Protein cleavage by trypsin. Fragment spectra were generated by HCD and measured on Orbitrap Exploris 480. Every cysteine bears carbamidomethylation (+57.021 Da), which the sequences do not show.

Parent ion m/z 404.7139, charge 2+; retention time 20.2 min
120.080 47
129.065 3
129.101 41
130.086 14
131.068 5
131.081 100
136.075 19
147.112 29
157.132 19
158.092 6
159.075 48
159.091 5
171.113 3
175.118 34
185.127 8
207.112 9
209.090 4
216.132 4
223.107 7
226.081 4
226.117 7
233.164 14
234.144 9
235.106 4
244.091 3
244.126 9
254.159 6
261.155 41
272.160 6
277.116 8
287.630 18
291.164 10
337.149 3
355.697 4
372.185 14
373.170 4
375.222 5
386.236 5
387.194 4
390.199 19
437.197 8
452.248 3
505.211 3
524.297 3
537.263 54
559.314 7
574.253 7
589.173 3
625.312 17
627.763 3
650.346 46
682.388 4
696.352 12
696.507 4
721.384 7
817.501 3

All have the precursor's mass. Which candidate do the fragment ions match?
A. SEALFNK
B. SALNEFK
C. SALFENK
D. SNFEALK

Select C (SALFENK). The number of matched b and y ions is 3 for A, 6 for B, 8 for C and 2 for D.

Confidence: 0.99
Ion assignments: 120.080: F immonium, 129.101: y1-H2O, 130.086: y1-NH3, 131.081: a2, 147.112: y1, 157.132: int. AL-CO, 159.075: b2, 185.127: int. AL, 226.081: int. EN-H2O, 244.091: int. EN, 244.126: y2-NH3, 261.155: y2, 272.160: b3, 277.116: int. FE, 372.185: y3-H2O, 373.170: y3-NH3, 390.199: y3, 537.263: y4, 650.346: y5, 721.384: y6